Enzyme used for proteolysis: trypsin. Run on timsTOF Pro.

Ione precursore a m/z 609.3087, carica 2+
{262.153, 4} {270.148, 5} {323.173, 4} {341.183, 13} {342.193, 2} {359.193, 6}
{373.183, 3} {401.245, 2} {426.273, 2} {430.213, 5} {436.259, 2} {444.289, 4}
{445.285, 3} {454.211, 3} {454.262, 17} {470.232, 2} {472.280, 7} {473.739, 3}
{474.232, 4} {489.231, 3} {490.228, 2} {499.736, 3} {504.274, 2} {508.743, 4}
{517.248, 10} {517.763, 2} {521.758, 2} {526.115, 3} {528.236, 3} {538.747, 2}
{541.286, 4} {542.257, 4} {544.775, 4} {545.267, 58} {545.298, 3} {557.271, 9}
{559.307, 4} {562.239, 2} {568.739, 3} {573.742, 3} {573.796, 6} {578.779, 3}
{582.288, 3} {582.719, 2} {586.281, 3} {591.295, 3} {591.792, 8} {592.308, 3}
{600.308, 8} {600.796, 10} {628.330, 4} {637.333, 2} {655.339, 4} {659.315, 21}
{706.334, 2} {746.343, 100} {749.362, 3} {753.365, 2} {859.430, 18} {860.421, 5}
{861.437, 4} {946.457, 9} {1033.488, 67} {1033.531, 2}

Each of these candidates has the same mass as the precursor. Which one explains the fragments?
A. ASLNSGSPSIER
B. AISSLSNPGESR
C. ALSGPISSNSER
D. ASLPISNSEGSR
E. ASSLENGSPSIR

B - AISSLSNPGESR.

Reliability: almost certain
Labelled peaks:
y7	746.34
y10	1033.49
y5	545.27
y6	659.32
y8	859.43
b5-18	454.26
b4-18	341.18
y10^2+	517.25
parent-17^2+	600.80
y9	946.46
parent-18^2+	600.31
b5	472.28
y11^2+	573.80
b4	359.19
y8^2+	430.21
y10-17^2+	508.74
y2	262.15
b6	559.31
b7-18	655.34
y5-17	528.24
y3-18	373.18
y9^2+	473.74
b8-17	753.37